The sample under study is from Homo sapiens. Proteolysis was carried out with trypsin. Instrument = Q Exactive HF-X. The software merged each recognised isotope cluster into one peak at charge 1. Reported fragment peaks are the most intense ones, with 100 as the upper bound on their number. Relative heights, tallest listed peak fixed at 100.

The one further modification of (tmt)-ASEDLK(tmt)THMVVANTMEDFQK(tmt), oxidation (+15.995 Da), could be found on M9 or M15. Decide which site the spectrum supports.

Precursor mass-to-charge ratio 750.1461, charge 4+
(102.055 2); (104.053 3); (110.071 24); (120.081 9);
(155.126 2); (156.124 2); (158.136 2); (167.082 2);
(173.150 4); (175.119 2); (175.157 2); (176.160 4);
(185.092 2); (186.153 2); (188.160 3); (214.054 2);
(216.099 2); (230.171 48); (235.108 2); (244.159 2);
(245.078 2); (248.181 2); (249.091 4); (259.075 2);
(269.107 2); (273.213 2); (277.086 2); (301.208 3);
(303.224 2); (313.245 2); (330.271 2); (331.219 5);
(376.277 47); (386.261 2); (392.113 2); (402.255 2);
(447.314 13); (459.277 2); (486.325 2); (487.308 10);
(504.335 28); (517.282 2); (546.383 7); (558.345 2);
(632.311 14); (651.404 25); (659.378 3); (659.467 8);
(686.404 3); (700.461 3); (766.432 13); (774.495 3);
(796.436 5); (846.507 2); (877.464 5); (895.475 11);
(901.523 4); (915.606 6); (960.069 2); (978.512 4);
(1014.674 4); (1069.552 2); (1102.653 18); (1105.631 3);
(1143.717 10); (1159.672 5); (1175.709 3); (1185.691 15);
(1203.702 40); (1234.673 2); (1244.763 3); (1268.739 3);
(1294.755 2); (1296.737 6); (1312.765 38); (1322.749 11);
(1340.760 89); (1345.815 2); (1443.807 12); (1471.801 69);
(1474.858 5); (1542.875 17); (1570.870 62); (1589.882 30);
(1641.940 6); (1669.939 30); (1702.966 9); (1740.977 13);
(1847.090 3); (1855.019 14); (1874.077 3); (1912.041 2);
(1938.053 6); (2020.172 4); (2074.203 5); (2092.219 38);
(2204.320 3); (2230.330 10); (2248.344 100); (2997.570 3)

For b(9) at 1471.801, b(10) at 1570.870 and b(11) at 1669.939, M15 gives a match and placement on M9 gives none. So it is M15: (tmt)-ASEDLK(tmt)THMVVANTM(ox)EDFQK(tmt).

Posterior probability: 99%
Fragment ions:
| m/z | ion |
|---|---|
| 376.28 | y(1) |
| 504.34 | y(2) |
| 651.40 | y(3) |
| 766.43 | y(4) |
| 895.48 | y(5) |
| 301.21 | b(1) |
| 517.28 | b(3) |
| 632.31 | b(4) |
| 1102.65 | b(6) |
| 1203.70 | b(7) |
| 1340.76 | b(8) |
| 1471.80 | b(9) |
| 1570.87 | b(10) |
| 1669.94 | b(11) |
| 1740.98 | b(12) |
| 1855.02 | b(13) |
| 486.33 | y(2)-H2O |
| 487.31 | y(2)-NH3 |
| 244.16 | y(2)-NH3^2 |
| 877.46 | y(5)-H2O |
| 978.51 | y(6)-CH4SO |
| 1185.69 | b(7)-H2O |
| 1322.75 | b(8)-H2O |
| 1938.05 | b(14)-H2O |
| 273.21 | a(1) |
| 1175.71 | a(7) |
| 1312.77 | a(8) |
| 1443.81 | a(9) |
| 1542.88 | a(10) |
| 1641.94 | a(11) |
| 2997.57 | precursor |
| 216.10 | int NT |
| 245.08 | int ED |
| 249.09 | int TM(ox) |
| 259.08 | int M(ox)E-H2O |
| 269.11 | int HM |
| 277.09 | int M(ox)E |
| 392.11 | int M(ox)ED |
| 102.06 | immonium E |
| 104.05 | immonium M |
| 110.07 | immonium H |
| 120.08 | immonium F |
| 230.17 | tag ion |